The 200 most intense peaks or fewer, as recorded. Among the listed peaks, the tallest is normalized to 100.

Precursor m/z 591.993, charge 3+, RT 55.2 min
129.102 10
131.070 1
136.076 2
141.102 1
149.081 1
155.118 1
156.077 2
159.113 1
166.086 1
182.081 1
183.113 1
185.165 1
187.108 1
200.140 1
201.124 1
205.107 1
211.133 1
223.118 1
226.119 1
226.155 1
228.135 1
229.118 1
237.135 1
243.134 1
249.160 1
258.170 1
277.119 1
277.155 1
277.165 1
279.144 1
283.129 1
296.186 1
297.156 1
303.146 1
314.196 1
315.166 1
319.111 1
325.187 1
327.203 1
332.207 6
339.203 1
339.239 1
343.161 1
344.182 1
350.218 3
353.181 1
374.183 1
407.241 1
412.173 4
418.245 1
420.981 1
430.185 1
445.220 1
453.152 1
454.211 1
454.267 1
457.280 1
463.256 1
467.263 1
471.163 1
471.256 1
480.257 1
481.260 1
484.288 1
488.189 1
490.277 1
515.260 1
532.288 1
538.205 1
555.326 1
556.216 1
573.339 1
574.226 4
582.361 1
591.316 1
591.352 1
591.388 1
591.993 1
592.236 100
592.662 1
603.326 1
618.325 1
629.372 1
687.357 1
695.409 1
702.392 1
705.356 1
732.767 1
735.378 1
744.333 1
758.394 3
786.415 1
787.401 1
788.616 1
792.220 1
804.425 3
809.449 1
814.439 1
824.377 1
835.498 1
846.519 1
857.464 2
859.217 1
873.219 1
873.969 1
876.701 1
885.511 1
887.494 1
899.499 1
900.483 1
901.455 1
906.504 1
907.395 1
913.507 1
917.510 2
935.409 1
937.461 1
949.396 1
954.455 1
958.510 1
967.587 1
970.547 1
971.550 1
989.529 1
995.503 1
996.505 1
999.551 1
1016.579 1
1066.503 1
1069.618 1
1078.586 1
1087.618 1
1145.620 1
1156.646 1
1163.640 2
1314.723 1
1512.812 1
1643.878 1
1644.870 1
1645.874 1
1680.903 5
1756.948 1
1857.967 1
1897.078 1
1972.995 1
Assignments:
y1 +H	156.077
y2 +F	303.146
y3 +A	374.183
y4 +A	445.220
y6 +NK	687.357
y6^2	344.182
y7 +A	758.394
y8 +V	857.464
y9 +I	970.547
y10 +V	1069.618
y11 +S	1156.646
y15	1645.874
b4	471.256
b5 +F	618.325
b6 +S	705.356
b6^2	353.181
b7 +V	804.425
b8 +I	917.510
b9 +V	1016.579
b10 +A	1087.618
y15-18^2	814.439
b2-17	226.119
b3-17	339.203
b7-18	786.415
b7-17	787.401
b8-18	899.499
b8-17	900.483
b9-17	999.551
p^3	591.993
int NLD	343.161
int KAAF	418.245
y9 isotope	971.550
Ranked matches:
1. KNLDFSVIVANKAAFH (prob. 99%)
Formula: C82H128N22O22 | Share of listed intensity explained: 10% | Measured neutral mass: 1772.957 Da | Stretches of unproven order: N2-D4, N11-K12

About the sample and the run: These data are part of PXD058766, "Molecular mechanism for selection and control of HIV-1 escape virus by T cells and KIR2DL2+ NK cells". Species listed for the study: Homo sapiens and Human immunodeficiency virus 1. Recorded for this sample: strain: CD4.221-C*12:02; material: B lymphoblastoid cells; treatment: HIV-1 NL4-3 PolV472A infection; genotype: virus Pol V472A mutant; time: 3 days post infection; extract: HLA class I peptides (W6/32 immunoprecipitation); fraction: even fraction pool. The peptides were measured without protease digestion. Note that the instrument was Q Exactive HF.